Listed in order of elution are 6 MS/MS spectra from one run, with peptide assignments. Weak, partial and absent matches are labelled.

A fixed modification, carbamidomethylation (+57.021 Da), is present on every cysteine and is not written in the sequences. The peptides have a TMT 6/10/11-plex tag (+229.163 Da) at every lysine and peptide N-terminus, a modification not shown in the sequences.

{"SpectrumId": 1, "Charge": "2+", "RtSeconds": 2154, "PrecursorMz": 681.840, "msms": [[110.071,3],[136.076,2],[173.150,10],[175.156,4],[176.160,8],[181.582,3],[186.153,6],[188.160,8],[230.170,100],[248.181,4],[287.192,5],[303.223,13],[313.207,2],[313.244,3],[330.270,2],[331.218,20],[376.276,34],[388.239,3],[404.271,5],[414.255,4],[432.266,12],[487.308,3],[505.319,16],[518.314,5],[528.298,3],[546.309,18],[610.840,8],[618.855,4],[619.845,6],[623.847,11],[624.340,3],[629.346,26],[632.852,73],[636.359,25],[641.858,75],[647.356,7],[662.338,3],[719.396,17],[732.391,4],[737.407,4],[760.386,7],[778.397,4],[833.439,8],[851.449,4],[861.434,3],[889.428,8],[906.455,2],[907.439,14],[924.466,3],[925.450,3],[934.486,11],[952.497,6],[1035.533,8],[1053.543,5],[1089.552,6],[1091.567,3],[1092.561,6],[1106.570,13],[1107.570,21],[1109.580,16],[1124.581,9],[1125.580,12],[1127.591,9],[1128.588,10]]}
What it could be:
1) TTNT[Phospho]MEK	0.98
Taxon: Plasmodium falciparum
Peak identities: 376.276 y1 | 505.319 y2 | 636.359 y3 | 331.218 b1 | 432.266 b2 | 546.309 b3 | 487.308 y2-H2O | 719.396 y4-H3PO4 | 833.439 y5-H3PO4 | 934.486 y6-H3PO4 | 414.255 b2-H2O | 528.298 b3-H2O | 629.346 b4-H3PO4 | 760.386 b5-H3PO4 | 889.428 b6-H3PO4 | 303.223 a1 | 404.271 a2 | 518.314 a3 | 632.852 precursor-H3PO4++ | 230.170 intact tag

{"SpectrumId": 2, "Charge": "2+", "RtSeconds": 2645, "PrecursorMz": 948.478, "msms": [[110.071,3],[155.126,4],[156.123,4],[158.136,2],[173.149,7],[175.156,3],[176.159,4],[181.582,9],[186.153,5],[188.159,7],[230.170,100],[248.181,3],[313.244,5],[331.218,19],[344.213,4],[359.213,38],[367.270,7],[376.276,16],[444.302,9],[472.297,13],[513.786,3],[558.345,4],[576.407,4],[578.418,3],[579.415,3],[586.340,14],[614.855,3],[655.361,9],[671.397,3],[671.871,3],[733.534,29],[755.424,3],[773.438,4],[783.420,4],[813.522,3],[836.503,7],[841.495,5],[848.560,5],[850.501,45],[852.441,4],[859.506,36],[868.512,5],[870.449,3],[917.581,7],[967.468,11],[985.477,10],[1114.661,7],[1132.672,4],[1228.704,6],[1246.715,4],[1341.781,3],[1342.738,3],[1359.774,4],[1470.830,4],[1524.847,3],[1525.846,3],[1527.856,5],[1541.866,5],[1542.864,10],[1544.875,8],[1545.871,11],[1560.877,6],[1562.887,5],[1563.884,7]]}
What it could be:
1) EINS[Phospho]QS[Phospho]DKK	0.99
Taxon: Plasmodium falciparum
Peak identities: 376.276 y1 | 733.534 y2 | 848.560 y3 | 359.213 b1 | 472.297 b2 | 586.340 b3 | 917.581 y4-H3PO4 | 655.361 b4-H3PO4 | 783.420 b5-H3PO4 | 331.218 a1 | 444.302 a2 | 558.345 a3 | 230.170 intact tag

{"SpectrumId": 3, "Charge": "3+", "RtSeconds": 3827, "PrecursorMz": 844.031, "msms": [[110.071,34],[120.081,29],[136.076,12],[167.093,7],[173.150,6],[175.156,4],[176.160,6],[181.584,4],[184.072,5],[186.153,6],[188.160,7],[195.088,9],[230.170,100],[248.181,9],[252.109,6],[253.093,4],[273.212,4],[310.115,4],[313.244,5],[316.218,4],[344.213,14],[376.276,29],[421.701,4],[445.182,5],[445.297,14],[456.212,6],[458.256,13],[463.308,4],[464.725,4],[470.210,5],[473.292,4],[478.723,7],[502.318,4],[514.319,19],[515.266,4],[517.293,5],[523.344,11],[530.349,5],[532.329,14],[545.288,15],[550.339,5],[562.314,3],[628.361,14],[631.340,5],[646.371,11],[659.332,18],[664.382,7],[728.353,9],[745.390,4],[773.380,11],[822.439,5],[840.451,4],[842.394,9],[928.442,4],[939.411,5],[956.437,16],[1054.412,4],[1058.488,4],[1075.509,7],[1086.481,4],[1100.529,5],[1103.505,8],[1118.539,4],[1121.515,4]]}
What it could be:
1) NNSNS[Phospho]NNFIYDGHNS[Phospho]SK	0.40
2) NNSNS[Phospho]NNFIY[Phospho]DGHNSSK	0.35
3) NNSNS[Phospho]NNFIYDGHNSS[Phospho]K	0.20
Same sequence; the site is what is uncertain.
Taxon: Plasmodium falciparum
Peak identities for the leading candidate: 376.276 y1 | 463.308 y2 | 344.213 b1 | 458.256 b2 | 545.288 b3 | 659.332 b4 | 1054.412 b7 | 445.297 y2-H2O | 532.329 y3-H3PO4 | 646.371 y4-H3PO4 | 840.451 y6-H3PO4 | 1118.539 y8-H3PO4 | 728.353 b5-H3PO4 | 842.394 b6-H3PO4 | 956.437 b7-H3PO4 | 1103.505 b8-H3PO4 | 316.218 a1 | 517.293 a3 | 631.340 a4 | 167.093 internal GH-CO | 195.088 internal GH | 252.109 internal HN | 310.115 internal DGH | 110.071 H immonium | 120.081 F immonium | 136.076 Y immonium | 230.170 intact tag

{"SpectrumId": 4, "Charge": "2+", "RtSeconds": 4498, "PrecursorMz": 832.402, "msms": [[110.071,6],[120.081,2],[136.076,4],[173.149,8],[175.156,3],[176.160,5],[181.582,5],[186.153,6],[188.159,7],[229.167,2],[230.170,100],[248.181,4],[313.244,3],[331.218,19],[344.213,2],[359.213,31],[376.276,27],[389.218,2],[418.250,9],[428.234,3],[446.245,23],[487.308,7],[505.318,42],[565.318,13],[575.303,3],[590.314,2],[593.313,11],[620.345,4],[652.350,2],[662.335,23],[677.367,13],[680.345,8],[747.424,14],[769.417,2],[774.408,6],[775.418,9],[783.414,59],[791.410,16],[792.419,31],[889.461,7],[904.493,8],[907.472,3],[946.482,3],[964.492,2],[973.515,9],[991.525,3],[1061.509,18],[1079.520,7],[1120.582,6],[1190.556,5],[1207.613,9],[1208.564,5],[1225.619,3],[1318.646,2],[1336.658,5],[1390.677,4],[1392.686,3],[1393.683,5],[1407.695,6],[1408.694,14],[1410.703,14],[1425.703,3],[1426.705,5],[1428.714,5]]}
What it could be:
1) ESFS[Phospho]INGDEK	0.99
Taxon: Plasmodium falciparum
Peak identities: 376.276 y1 | 505.318 y2 | 620.345 y3 | 677.367 y4 | 791.410 y5 | 904.493 y6 | 359.213 b1 | 446.245 b2 | 593.313 b3 | 487.308 y2-H2O | 973.515 y7-H3PO4 | 1120.582 y8-H3PO4 | 1207.613 y9-H3PO4 | 428.234 b2-H2O | 575.303 b3-H2O | 662.335 b4-H3PO4 | 775.418 b5-H3PO4 | 889.461 b6-H3PO4 | 946.482 b7-H3PO4 | 1061.509 b8-H3PO4 | 1190.556 b9-H3PO4 | 331.218 a1 | 418.250 a2 | 565.318 a3 | 783.414 precursor-H3PO4++ | 120.081 F immonium | 230.170 intact tag

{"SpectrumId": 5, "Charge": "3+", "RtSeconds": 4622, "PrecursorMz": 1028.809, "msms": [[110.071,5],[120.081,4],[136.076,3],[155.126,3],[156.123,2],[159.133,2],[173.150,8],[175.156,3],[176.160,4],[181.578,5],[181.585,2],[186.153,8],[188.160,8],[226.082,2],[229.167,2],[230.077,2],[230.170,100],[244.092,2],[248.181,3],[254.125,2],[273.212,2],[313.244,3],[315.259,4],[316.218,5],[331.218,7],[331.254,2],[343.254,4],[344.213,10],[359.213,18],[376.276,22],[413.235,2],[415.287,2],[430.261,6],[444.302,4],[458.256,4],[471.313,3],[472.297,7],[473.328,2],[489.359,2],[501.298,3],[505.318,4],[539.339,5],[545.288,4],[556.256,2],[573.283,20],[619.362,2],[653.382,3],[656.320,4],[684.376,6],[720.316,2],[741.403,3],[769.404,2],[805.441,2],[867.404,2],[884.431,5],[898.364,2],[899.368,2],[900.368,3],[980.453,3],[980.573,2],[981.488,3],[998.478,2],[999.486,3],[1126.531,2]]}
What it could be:
1) NNDM[Oxidation]LDNQFEENRIANTS[Phospho]NYK	0.55
2) NNDM[Oxidation]LDNQFEENRIANT[Phospho]SNYK	0.30
Same sequence; the site is what is uncertain.
Taxon: Plasmodium falciparum
Peak identities for the leading candidate: 376.276 y1 | 539.339 y2 | 653.382 y3 | 344.213 b1 | 458.256 b2 | 573.283 b3 | 720.316 b4 | 556.256 b3-NH3 | 656.320 b4-CH4SO | 769.404 b5-CH4SO | 884.431 b6-CH4SO | 998.478 b7-CH4SO | 1126.531 b8-CH4SO | 316.218 a1 | 430.261 a2 | 545.288 a3 | 120.081 F immonium | 136.076 Y immonium | 230.170 intact tag

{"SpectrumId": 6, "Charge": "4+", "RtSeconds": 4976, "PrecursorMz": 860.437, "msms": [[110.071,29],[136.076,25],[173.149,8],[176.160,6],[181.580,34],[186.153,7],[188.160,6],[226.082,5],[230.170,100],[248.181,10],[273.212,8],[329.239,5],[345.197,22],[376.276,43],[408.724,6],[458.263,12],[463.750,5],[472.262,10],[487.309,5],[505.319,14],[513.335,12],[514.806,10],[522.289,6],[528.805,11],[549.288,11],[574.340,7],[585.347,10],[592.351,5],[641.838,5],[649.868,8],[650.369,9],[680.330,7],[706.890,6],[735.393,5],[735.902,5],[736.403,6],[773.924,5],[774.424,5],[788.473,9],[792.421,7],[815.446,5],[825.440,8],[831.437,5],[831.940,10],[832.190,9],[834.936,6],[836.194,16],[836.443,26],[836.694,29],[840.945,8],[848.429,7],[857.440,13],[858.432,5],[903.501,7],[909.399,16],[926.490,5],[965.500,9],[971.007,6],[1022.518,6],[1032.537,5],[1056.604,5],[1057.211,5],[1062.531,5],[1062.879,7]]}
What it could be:
1) VNRENTILENGNEINVNREDT[Phospho]ISEK	0.60
2) VNRENTILENGNEINVNREDTIS[Phospho]EK	0.40
Same sequence; the site is what is uncertain.
Taxon: Plasmodium falciparum
Peak identities for the leading candidate: 376.276 y1 | 505.319 y2 | 592.351 y3 | 329.239 b1 | 472.262 b6++ | 1056.604 b7 | 528.805 b7++ | 585.347 b8++ | 649.868 b9++ | 706.890 b10++ | 735.393 b11++ | 792.421 b12++ | 487.309 y2-H2O | 574.340 y3-H2O | 788.473 y5-H3PO4 | 903.501 y6-H3PO4 | 1032.537 y7-H3PO4 | 825.440 b5-NH3 | 926.490 b6-NH3 | 463.750 b6-NH3++ | 848.429 b13-NH3++ | 230.170 intact tag | 650.369 b9++ isotope | 735.902 b11++ isotope | 736.403 b11++ 2nd isotope

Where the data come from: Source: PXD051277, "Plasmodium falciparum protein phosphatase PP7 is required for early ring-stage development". The biological source of the sample is Plasmodium falciparum 3D7. Saponin-lysed schizont pellets, urea lysis, LysC/trypsin digestion, TMT10plex labelling and pooling, SMOAC (TiO2 then Fe-NTA) phosphopeptide enrichment, basic reversed-phase fractionation; Orbitrap Eclipse with HCD MS2 or SPS-MS3 acquisition. Sample conditions: strain: 3D7 DiCre PP7-HA:loxP; material: schizonts (saponin-lysed parasite pellet); medium: RPMI 1640 with Albumax II in human erythrocytes; extract: SMOAC phosphopeptide enrichment, basic reversed-phase fractionation; tmt channels: vehicle (DMSO) vs rapamycin-induced PP7 disruption, 5 each; fraction: fraction 4. Digestion was done with trypsin. Fragmentation was carried out by HCD, with Orbitrap Eclipse as the instrument.